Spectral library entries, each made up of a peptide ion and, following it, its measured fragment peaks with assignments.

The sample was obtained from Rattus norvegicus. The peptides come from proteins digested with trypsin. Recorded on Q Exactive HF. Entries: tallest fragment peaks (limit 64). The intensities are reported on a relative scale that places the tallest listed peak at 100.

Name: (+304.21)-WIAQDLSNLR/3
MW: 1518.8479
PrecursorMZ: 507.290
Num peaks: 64
110.071 6
120.081 24
136.076 3
158.092 4 y1-NH3
159.113 4
175.108 3
175.119 17 y1
183.076 3
198.128 5
200.103 6 internal AQ
201.123 8 internal LS
202.082 5 internal SN
226.082 3
227.066 4
229.118 3 internal DL
230.170 5
232.153 6
232.177 3
244.093 5 internal QD
248.194 3
271.176 5 y2-NH3
288.203 4 y2
298.103 4
305.214 17 cleaved tag
315.130 3 internal AQD
315.166 3 internal LSN
316.689 3
348.257 6
362.236 3
379.262 3
385.219 4 y3-NH3
402.246 7 y3
418.298 7
436.255 11
451.320 5
463.299 30 a1
472.252 3 y4-NH3
475.320 3
487.320 4
489.278 39 y4
491.294 100 b1
504.328 5
505.330 14
576.383 15 a2
602.362 40 y5
604.378 59 b2
632.368 3
652.399 7
675.415 21 b3
702.402 3
703.406 7
717.389 45 y6
735.436 4
753.448 4
821.465 3
822.468 9
827.437 8 y7-H2O
828.421 18 y7-NH3
840.478 3
845.447 24 y7
881.447 3
899.459 4 y8-NH3
916.484 11 y8
918.500 6 b5
Probability: 99%

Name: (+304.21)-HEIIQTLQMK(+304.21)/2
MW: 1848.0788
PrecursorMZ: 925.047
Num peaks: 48
230.170 4
232.177 2
233.180 3
305.214 5 cleaved tag
323.225 1
388.288 1
414.278 4 a1
442.273 10 b1
451.320 10 y1
543.321 2 a2
571.316 17 b2
582.360 9 y2
656.405 4 a3
684.400 18 b3
693.392 2 y3-NH3
710.419 9 y3
769.488 2 a4
797.484 16 b4
823.503 7 y4
897.548 1
916.042 3 prec-H2O(2+)
1008.579 8 b6-H2O
1026.590 5 b6
1034.599 1 y6-H2O
1035.583 3 y6-NH3
1052.609 11 y6
1106.595 1
1121.662 5 b7-H2O
1139.675 6 b7
1156.701 2
1165.694 10 y7
1241.644 2
1267.734 9 b8
1278.778 5 y8
1398.774 4 b9
1407.821 6 y9
1415.786 1
1544.879 5
1616.915 3
1619.924 2
1670.928 5
1673.938 7
1687.949 36
1691.960 26
1716.947 1
1804.061 1
1832.062 4
1848.082 100
Probability: 99%